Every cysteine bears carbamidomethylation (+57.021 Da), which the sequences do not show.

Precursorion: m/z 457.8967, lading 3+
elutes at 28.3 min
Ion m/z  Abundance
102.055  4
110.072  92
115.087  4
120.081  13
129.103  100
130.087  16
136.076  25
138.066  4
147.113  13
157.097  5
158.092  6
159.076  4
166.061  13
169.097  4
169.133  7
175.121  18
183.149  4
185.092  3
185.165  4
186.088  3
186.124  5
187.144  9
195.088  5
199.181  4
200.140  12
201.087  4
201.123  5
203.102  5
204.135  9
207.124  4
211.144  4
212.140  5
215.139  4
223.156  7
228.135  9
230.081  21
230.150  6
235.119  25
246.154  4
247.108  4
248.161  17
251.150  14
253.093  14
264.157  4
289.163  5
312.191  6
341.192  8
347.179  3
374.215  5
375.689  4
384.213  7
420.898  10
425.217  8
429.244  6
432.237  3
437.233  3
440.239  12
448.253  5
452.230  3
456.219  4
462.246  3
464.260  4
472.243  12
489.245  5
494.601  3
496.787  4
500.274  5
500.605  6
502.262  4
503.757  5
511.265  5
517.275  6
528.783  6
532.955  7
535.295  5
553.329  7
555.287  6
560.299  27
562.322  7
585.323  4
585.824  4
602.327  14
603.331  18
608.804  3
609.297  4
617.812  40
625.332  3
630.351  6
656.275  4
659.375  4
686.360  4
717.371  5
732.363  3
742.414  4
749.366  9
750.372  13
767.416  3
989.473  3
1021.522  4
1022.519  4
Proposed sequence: HDLGREEFVNR - very strong
Modifications: none | Precursor mass error: -0.6 ppm | Bond coverage: 6 of 10 | From protein: valine--tRNA ligase (Esi_0078_0096, D8LT18) | Position in protein: 229-239 | Species: Ectocarpus siliculosus | Measured neutral mass: 1370.668 Da | Order not fixed by the main ion series: G4-E7, F8-V9
Ion assignments:
110.072  Imm-H
617.812  y(10)^2
560.299  y(9)^2
175.121  y(1)
253.093  b(2)
120.081  Imm-F
158.092  y(1)-17
535.295  y(4)
503.757  y(8)^2
289.163  y(2)
102.055  Imm-E
609.297  y(10)-17^2
608.804  y(10)-18^2
989.473  y(8)-17
Likely interfering peptide: TKPHINIGTIGHVDHGK (4+, m/z 456.75): y(1) 147.113, y(2) 204.135, b(2) 230.150, y(3) 341.192, y(4) 456.219, b(4) 464.260, y(5) 555.287, y(7) 749.366

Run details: The biological material was derived from Ectocarpus siliculosus. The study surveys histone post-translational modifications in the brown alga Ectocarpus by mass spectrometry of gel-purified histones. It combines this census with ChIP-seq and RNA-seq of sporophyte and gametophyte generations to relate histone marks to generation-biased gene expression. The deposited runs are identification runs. Experimental condition: strain: Ec32; material: histones from isolated nuclei; extract: acid-extracted histones, SDS-PAGE gel band, protease digest. The sample was digested using trypsin. Acquisition details: instrument Q Exactive HF-X, fragmentation HCD.